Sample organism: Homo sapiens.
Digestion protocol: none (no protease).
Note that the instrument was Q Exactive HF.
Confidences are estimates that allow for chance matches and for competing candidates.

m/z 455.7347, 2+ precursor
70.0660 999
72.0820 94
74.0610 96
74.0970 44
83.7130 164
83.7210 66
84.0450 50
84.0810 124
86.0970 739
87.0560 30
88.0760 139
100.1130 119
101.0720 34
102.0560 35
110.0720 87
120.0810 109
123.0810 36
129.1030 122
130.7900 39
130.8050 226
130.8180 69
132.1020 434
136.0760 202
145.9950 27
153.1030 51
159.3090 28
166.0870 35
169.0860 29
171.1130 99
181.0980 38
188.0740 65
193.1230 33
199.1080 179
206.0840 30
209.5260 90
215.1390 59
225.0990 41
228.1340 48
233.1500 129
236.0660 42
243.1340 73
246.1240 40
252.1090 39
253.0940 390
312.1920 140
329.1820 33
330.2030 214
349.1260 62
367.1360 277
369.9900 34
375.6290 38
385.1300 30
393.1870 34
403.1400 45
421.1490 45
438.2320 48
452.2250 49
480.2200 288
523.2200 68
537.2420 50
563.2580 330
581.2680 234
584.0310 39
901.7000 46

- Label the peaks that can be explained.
  * 132.1020 = y1 +L
* 233.1500 = y2 +T
* 330.2030 = y3 +P
* 253.0940 = b2 +DH
* 367.1360 = b3 +N
* 480.2200 = b4 +L
* 581.2680 = b5 +T
* 215.1390 = y2-H2O
* 312.1920 = y3-H2O
* 349.1260 = b3-H2O
* 563.2580 = b5-H2O
* 225.0990 = a2
* 452.2250 = a4
* 171.1130 = internal TP-CO
* 181.0980 = internal TP-H2O
* 199.1080 = internal TP
* 228.1340 = internal NL
* 252.1090 = internal HN
* 329.1820 = internal NLT
* 70.0660 = imm. P
* 74.0610 = imm. T
* 86.0970 = imm. L/I
* 87.0560 = imm. N
* 110.0720 = imm. H

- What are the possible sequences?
  DHNLTPTL (prob. 0.99)

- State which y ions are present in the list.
  y1, y2 and y3.

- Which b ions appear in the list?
  b2, b3, b4 and b5.

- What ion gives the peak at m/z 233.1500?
  Ion y2 is the peak at m/z 233.1500: the last 2 residues (TL), charge 1+.